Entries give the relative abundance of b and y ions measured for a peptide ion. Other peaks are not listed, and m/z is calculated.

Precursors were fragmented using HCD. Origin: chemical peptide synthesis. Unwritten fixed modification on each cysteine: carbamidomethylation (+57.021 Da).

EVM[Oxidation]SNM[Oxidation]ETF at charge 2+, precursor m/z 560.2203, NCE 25
166.086   100 y1+
229.118   9 b2+
267.134   56 y2+
376.154   10 b3+
396.177   2 y3+
543.212   5 y4+
577.229   6 b5+
657.255   2 y5+
724.264   19 b6+
744.287   2 y6+
853.307   27 b7+
891.322   5 y7+
954.354   20 b8+

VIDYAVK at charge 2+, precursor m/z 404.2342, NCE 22
147.113   4 y1+
213.160   17 b2+
246.181   3 y2+
317.218   2 y3+
328.187   2 b3+
354.700   2 y6++
480.282   8 y4+
562.287   1 b5+
595.309   100 y5+
661.356   3 b6+
708.393   37 y6+

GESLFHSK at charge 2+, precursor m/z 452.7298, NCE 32
147.113   24 y1+
187.071   83 b2+
234.145   59 y2+
274.103   34 b3+
316.182   6 y5++
359.698   20 y6++
371.204   60 y3+
387.187   6 b4+
424.219   10 y7++
518.272   100 y4+
631.356   29 y5+
671.315   8 b6+
718.388   93 y6+
758.347   5 b7+